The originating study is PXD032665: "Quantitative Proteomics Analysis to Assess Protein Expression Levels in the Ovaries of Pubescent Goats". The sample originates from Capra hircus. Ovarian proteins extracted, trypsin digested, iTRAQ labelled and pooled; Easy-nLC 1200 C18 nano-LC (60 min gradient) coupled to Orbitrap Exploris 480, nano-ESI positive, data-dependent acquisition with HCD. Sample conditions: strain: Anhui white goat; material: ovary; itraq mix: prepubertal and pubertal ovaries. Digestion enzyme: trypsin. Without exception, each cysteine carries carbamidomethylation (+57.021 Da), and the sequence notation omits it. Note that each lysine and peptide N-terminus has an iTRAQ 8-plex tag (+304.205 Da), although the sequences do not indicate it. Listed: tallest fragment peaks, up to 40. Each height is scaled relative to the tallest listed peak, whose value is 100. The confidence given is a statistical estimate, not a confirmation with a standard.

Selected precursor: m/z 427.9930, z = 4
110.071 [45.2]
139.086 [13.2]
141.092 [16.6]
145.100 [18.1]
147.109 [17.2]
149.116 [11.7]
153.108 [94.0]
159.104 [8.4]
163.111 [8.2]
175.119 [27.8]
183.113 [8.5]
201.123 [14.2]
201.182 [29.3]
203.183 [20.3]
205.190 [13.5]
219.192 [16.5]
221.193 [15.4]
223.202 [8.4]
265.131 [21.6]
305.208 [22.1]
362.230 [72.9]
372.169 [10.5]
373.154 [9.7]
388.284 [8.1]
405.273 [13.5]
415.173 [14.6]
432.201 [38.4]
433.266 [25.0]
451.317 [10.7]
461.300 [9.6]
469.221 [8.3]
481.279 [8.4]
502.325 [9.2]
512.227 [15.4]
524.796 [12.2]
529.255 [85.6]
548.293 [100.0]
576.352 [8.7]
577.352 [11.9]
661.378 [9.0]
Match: GADLSKPPCR (confident)
Mods: only the fixed ones
Molecular formula: C59[13C]14H125N21[15N]2O21S
Calculated mass: 1707.9551 Da
Error: -7.2 ppm
Share of listed intensity explained: 51%
Backbone bonds with an ion: 8 of 9
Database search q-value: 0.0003
Assigned peaks:
175.119  y1
183.113  internal LS-18
201.123  internal LS
265.131  y4^2+
362.230  b1
405.273  a2
415.173  y3-17
432.201  y3
433.266  b2
481.279  y5^2+
512.227  y4-17
524.796  y6^2+
529.255  y4
548.293  b3
661.378  b4